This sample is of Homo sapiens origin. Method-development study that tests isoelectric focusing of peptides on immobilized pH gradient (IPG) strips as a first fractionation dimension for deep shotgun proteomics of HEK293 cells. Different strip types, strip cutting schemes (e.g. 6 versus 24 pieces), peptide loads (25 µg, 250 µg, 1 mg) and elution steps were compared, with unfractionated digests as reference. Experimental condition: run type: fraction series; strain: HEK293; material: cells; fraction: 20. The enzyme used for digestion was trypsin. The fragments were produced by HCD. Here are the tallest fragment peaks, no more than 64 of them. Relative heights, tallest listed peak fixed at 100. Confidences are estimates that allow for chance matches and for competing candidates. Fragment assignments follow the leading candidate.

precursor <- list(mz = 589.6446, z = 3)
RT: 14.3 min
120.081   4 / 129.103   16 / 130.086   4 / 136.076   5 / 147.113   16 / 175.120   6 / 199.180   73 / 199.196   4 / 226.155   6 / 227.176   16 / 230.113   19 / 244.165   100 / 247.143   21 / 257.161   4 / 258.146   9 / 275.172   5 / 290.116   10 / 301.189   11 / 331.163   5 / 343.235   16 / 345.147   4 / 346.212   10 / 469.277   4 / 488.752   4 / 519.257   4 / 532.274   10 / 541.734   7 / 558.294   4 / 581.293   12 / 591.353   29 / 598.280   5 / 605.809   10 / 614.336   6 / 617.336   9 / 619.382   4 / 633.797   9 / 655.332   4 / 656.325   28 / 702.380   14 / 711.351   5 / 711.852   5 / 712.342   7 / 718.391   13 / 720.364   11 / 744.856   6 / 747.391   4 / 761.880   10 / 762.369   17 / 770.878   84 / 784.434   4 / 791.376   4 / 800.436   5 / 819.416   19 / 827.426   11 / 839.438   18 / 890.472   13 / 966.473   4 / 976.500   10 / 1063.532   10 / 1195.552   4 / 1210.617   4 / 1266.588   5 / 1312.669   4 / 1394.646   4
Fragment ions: y_1 +K 147.113, y_2 +Q 275.172, y_3 +A 346.212, y_6 +N[Deamidated]QL 702.380, y_7 +H 839.438, y_8 +H 976.500, y_8 2+ 488.752, y_9 +S 1063.532, y_9 2+ 532.274, y_10 +F 1210.617, y_10 2+ 605.809, y_11 2+ +T 656.325, y_12 2+ +Q 720.364, y_13 2+ +T 770.878, y_14 2+ +I 827.426, b_2 +LI 227.176, b_12 2+ 711.351, y_1-H2O 129.103, y_1-NH3 130.086, y_2-H2O 257.161, y_2-NH3 258.146, y_12-NH3 2+ 711.852, y_13-H2O 2+ 761.880, y_13-NH3 2+ 762.369, a_2 199.180, int(TQ) 230.113, int(TQT) 331.163, immonium F 120.081
First choice: LITQTFSHHN[Deamidated]QLAQK
Certainty: 60%
Next best: LITQTFSHHNQ[Deamidated]LAQK (prob. 40%)
Too few site-determining ions to place the modification firmly.
Protein's organism: Homo sapiens